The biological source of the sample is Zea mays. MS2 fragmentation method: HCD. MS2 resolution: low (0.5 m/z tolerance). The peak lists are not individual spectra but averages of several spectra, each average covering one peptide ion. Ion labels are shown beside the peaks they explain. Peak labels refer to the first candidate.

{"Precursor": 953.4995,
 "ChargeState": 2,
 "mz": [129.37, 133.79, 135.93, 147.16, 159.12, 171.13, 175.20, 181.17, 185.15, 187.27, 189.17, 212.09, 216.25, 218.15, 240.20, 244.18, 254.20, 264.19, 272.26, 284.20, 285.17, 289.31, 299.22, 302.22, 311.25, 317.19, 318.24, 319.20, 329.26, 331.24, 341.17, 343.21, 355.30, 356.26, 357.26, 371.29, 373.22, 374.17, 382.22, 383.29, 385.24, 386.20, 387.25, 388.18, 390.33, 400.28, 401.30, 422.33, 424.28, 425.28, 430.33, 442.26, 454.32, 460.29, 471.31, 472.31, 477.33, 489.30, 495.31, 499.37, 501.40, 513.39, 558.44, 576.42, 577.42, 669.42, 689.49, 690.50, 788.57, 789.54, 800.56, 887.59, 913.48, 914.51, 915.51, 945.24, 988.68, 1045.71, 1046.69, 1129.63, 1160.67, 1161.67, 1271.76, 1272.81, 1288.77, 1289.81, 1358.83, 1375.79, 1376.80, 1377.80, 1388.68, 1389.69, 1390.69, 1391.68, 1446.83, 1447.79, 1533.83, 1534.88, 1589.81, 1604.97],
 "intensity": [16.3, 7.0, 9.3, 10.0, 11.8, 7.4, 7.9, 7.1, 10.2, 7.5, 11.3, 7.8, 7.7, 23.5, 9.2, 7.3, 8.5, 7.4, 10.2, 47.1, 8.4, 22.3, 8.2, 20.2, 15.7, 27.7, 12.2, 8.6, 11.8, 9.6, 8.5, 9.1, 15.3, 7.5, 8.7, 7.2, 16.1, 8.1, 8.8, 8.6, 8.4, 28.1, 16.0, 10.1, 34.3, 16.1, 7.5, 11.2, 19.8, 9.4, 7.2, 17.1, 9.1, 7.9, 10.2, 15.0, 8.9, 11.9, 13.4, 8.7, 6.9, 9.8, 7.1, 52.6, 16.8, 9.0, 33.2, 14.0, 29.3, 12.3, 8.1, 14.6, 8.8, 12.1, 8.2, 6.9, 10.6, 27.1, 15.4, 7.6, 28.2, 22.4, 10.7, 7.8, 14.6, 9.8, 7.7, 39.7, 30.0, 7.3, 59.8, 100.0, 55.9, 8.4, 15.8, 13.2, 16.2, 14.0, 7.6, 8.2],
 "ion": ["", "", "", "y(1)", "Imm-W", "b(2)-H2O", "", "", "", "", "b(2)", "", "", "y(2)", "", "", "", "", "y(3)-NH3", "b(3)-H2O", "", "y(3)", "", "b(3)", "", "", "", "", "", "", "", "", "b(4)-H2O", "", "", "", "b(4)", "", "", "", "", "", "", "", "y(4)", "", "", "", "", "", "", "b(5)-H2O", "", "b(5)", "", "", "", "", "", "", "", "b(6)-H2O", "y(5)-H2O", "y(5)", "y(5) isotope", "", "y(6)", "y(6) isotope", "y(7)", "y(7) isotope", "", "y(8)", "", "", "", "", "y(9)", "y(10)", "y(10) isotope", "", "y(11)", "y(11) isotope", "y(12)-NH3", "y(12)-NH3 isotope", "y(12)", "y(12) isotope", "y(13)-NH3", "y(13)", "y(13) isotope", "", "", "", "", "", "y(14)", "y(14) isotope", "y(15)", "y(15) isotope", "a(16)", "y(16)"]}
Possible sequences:
1. STIASASQDGTVVIWTAAK, probability 0.99
Modified residues: none
Calculated monoisotopic mass: 1904.9844 Da
Explained intensity: 48%
Order not fixed by the main ion series: S1-T2